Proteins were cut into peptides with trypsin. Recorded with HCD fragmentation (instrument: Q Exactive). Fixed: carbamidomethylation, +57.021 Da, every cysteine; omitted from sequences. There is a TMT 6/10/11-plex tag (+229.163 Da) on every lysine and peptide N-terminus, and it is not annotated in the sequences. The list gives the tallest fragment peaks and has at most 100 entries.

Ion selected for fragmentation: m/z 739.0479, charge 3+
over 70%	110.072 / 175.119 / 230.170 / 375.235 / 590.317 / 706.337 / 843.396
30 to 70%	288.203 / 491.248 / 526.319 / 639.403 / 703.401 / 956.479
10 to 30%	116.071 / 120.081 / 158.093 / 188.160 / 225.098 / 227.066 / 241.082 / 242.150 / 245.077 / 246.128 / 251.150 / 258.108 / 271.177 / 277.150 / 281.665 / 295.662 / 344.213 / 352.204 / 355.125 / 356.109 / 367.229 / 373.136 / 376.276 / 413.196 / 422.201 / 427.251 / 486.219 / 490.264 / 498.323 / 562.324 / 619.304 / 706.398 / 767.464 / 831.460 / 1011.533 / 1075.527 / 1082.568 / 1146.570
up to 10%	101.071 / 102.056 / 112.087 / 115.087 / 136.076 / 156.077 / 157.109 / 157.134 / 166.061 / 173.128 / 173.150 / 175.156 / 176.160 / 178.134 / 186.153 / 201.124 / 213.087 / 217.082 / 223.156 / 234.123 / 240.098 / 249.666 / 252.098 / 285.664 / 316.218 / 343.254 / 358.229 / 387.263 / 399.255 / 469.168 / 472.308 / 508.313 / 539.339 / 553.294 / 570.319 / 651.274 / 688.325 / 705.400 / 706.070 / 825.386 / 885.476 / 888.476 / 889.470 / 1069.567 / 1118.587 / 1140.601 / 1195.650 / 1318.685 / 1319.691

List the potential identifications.
1. NM[+15.9949]VLQEDAILHSEDSLR [0.99]

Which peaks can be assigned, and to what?
Imm-Q 101.071
Imm-E 102.056
Imm-H 110.072
Imm-R-NH3 112.087
y1-H2O 157.109
y1-NH3 158.093
SL-CO internal 173.128
y1 175.119
SL internal 201.124
SE internal 217.082
LH-CO internal 223.156
HS internal 225.098
ED-H2O internal 227.066
intact tag 230.170
QE-H2O internal 240.098
LQ internal 242.150
ED internal 245.077
LH internal 251.150
QE internal 258.108
y2-NH3 271.177
y2 288.203
a1 316.218
b1 344.213
QED-H2O internal 355.125
QED internal 373.136
y3 375.235
y7-H2O²⁺ 413.196
y7²⁺ 422.201
b2-CH4SO 427.251
HSED internal 469.168
LQED internal 486.219
y4 490.264
b2 491.248
b3-CH4SO 526.319
a3 562.324
b3 590.317
y5 619.304
b4-CH4SO 639.403
y6-H2O 688.325
b4 703.401
y6 706.337
b5-CH4SO 767.464
y7-H2O 825.386
b5 831.460
y7 843.396
y8 956.479
b7-CH4SO 1011.533
y9 1069.567
b7 1075.527
b8-CH4SO 1082.568
y10 1140.601
b8 1146.570
b9-CH4SO 1195.650

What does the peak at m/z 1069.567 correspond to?
The identity of the m/z 1069.567 peak is y9: the last 9 residues (ILHSEDSLR), charge 1+.

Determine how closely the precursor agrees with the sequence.
Against the calculated m/z of 739.0457, the error is +2.9 ppm.